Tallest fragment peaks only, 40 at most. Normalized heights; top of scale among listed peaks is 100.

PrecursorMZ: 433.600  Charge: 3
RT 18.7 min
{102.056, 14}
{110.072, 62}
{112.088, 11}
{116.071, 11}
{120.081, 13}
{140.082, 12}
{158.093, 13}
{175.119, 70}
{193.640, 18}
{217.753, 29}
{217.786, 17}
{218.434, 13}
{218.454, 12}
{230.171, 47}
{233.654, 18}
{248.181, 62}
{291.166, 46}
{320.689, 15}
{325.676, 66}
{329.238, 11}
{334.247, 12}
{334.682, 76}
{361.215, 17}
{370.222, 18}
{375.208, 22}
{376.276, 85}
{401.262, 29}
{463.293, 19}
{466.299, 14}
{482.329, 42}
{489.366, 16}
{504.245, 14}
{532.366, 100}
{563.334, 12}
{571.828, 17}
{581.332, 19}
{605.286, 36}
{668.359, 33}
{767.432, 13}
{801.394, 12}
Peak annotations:
- y1 +K[TMT6plex], 376.276
- y3 +VG, 532.366
- b1 +[TMT6plex]-V, 329.238
- b2 +H, 466.299
- b2²⁺, 233.654
- b3 +D, 581.332
- b3²⁺, 291.166
- b4 +S, 668.359
- b4²⁺, 334.682
- b5 +V, 767.432
- b4-H2O²⁺, 325.676
- b5-H2O²⁺, 375.208
- H immonium, 110.072
- tag ion, 230.171
First choice: [TMT6plex]-VHDSVVGK[TMT6plex] (very strong)
PTMs: a TMT 6/10/11-plex tag on the N-terminus and a TMT 6/10/11-plex tag on K8
Elemental formula: C52[13C]8H101N13[15N]2O16
Monoisotopic mass: 1297.7760 Da
Cleavages seen: 6 of 7
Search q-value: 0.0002
Protein match: Transcobalamin-2 (Tcn2, Q9R0D6)
Protein positions: 171-178
Protein's organism: Rattus norvegicus
Neutral mass: 1297.778 Da

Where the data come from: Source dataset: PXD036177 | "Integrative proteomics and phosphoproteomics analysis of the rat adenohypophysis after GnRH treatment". The sample was taken from Rattus norvegicus. Recorded for this sample: material: adenohypophysis; multiplexed conditions: negative control and GnRH (gonadorelin) treated. Digestion was done with trypsin. The fragmentation method was HCD, and the measurements were made on Q Exactive HF.